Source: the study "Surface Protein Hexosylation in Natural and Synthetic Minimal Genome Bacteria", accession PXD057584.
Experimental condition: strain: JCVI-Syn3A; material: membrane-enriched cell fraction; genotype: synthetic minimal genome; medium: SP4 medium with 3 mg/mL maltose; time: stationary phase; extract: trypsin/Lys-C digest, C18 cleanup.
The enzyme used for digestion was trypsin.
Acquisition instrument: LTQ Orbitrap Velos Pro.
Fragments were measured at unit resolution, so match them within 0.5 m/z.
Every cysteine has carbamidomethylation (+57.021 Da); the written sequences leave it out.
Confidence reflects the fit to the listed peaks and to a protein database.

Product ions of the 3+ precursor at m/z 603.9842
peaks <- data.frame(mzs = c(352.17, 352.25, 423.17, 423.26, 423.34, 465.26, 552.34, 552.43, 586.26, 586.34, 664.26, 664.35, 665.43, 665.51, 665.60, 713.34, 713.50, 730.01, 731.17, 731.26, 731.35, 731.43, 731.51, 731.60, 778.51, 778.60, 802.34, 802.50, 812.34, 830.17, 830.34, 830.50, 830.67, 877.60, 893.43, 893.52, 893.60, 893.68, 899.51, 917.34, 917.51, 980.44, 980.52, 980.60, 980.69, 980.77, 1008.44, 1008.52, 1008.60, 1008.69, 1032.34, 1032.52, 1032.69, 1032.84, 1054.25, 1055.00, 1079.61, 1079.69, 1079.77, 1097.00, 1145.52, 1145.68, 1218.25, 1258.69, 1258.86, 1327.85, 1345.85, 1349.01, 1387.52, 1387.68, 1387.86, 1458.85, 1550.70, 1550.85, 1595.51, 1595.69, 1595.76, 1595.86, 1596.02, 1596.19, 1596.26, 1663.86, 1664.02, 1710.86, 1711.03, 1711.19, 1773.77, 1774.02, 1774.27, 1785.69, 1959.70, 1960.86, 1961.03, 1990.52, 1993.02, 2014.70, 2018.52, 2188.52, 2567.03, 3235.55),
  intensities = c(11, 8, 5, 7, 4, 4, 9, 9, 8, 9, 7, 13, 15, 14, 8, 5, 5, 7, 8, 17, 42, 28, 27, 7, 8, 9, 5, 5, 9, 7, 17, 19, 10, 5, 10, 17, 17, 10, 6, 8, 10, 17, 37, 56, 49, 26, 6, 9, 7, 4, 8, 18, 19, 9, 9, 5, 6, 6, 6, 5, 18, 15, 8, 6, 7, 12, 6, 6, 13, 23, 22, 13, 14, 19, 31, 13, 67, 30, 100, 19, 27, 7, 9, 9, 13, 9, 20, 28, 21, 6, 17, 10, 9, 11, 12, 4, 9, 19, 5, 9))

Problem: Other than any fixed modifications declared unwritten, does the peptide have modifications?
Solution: The answer is no.

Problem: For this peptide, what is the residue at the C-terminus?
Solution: Lysine (K)

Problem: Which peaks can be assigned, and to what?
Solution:
y3+ 423.26
y4+ 552.43
y5+ 665.43
y6+ 778.60
y7+ 893.60
y8+ 980.60
y9+ 1079.61
y11+ 1345.85
y12+ 1458.85
y12++ 730.01
y13+ 1596.02
y14+ 1711.03
b3+ 352.17
b4+ 465.26
b6+ 731.35
b7+ 830.50
b8+ 917.51
b9+ 1032.69
b10+ 1145.52
b11+ 1258.86
b12+ 1387.68
b13+ 1550.85
b14+ 1664.02
y11-H2O+ 1327.85
y11-H2O++ 664.35
b6-H2O+ 713.34
b8-H2O+ 899.51

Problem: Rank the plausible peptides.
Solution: {"VDHIEHVSDLLEYLK": "99%"}

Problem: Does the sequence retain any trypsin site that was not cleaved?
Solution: It has none.

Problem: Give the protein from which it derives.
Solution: thioredoxin-dependent peroxiredoxin (TS59_0054, A0AAE2EJN1, Mycoplasma mycoides), residues 132 to 146.

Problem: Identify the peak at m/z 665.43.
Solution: You are looking at y5+ at m/z 665.43, which corresponds to the last 5 residues (LEYLK), charge 1+.

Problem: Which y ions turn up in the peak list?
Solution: y3, y4, y5, y6, y7, y8, y9, y11, y12, y13 and y14.